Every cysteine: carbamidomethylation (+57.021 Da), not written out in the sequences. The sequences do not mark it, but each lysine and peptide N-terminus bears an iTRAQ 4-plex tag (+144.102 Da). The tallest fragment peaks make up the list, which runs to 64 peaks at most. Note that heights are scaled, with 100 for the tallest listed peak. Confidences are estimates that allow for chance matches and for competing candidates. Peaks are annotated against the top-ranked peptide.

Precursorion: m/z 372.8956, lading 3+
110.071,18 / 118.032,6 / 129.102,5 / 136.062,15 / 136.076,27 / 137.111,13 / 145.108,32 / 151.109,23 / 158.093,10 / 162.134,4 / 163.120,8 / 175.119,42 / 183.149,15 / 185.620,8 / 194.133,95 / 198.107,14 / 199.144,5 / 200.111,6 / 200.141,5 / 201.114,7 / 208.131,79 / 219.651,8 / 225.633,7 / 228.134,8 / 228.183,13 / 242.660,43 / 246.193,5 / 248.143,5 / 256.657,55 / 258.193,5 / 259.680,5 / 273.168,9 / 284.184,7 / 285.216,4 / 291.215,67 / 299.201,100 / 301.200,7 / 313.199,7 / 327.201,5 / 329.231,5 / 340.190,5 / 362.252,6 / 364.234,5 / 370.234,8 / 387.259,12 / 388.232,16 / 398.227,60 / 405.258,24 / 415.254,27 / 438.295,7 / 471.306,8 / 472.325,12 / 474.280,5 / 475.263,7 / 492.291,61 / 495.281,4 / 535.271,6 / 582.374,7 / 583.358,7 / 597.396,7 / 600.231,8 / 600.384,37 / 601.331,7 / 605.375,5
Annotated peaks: 291.215 = y(1) +K, 405.258 = y(2) +N, 492.291 = y(3) +S, 605.375 = y(4) +L, 151.109 = b(1)(2+) +R, 415.254 = b(2) +N, 208.131 = b(2)(2+), 256.657 = b(3)(2+) +P, 313.199 = b(4)(2+) +L, 388.232 = y(2)-NH3, 474.280 = y(3)-H2O, 475.263 = y(3)-NH3, 398.227 = b(2)-NH3, 495.281 = b(3)-NH3, 248.143 = b(3)-NH3(2+), 387.259 = a(2), 145.108 = intact tag
Peptide matches:
- RNPLSNK - 99%
Elemental formula: C42[13C]6H85N15[15N]2O13
Precursor error: -0.5 ppm
Taxon: Mus musculus
Precursor neutral mass: 1115.665 Da
Order not fixed by the main ion series: none

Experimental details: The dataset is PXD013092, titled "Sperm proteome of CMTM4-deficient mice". The origin of the sample is Mus musculus. Experimental condition: material: sperm; itraq mix: Cmtm4 knockout and wild type. For digestion, trypsin was used. The instrument used was Q Exactive.